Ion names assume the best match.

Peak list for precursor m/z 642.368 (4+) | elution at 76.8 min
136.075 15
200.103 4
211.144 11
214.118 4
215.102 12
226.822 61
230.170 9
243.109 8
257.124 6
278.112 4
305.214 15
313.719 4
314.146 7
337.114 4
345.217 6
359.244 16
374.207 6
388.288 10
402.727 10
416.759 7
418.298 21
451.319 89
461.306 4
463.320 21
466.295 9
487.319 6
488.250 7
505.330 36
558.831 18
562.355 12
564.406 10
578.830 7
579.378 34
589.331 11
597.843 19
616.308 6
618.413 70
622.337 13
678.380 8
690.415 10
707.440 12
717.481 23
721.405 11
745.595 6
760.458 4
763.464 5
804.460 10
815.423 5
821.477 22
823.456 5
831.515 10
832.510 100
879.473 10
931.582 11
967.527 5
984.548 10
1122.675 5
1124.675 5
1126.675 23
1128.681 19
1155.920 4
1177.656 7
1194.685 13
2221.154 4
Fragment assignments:
  451.319 y1 +K[TMTpro]
  579.378 y2 +Q
  707.440 y3 +Q
  821.477 y4 +N
  984.548 y5 +Y
  1194.685 y7 +PL
  597.843 y7^2
  418.298 b1 +[TMTpro]-L
  505.330 b2 +S
  618.413 b3 +I
  717.481 b4 +V
  832.510 b5 +D
  931.582 b6 +V
  562.355 y2-17
  690.415 y3-17
  804.460 y4-17
  402.727 y4-17^2
  967.527 y5-17
  1177.656 y7-17
  589.331 y7-17^2
  487.319 b2-18
  200.103 int. AQ
  211.144 int. PL
  214.118 int. VN
  215.102 int. VD
  243.109 int. NQ
  257.124 int. QQ
  278.112 int. YN
  314.146 int. NAGA
  374.207 int. PLY
  488.250 int. PLYN
  616.308 int. PLYNQ
  136.075 imm. Y
  305.214 cleaved tag
Proposed peptide: [TMTpro]-LSIVDVNAGAQPLYNQQK[TMTpro] 0.99
Elemental formula: C102[13C]14H190N26[15N]4O34
Share of listed intensity explained: 67%
Bond coverage: 12 of 17
Order taken from the database: N7-Q11, P12-L13

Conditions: Protein cleavage by trypsin. These spectra were measured on Orbitrap Fusion Lumos.